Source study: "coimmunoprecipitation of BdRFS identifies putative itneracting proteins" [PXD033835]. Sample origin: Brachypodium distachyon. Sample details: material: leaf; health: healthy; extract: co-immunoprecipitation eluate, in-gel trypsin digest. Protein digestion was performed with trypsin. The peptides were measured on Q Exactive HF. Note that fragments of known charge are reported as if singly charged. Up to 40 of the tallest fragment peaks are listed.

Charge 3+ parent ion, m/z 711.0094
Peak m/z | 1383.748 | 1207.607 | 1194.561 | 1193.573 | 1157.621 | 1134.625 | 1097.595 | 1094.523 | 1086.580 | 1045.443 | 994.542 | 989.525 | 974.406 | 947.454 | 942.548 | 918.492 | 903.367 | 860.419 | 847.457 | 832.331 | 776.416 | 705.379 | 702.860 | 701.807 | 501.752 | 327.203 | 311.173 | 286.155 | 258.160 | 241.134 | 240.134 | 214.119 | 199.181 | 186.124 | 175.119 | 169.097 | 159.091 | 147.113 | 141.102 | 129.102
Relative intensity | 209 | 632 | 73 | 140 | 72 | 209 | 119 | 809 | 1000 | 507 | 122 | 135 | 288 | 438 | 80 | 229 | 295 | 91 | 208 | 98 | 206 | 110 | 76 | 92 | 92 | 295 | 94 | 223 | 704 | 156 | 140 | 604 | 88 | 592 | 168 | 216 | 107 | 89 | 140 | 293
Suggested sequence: KDATEDGDAAAPAAAAAEETKK
Probability correct: 0.90
Modifications: none
Calculated mass: 2130.0077 Da
Error: -0.6 ppm
Intensity explained: 43%
Bond coverage: 10 of 21
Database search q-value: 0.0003
Protein: 40S ribosomal protein S8 (LOC100842054, I1I9Q9)
Location: 134-155
Neutral mass: 2130.006 Da
Order not shown by the fragments: K1-D8, A17-K21
Interpreted peaks: 1086.580 (y11), 214.119 (int(AAA)), 1045.443 (b11), 903.367 (b9), 129.102 (y1-H2O), 974.406 (b10), 918.492 (y9), 847.457 (y8), 776.416 (y7), 240.134 (int(AAP)), 989.525 (y10), 705.379 (y6), 832.331 (b8), 311.173 (int(AAAP)), 147.113 (y1), 1157.621 (y12)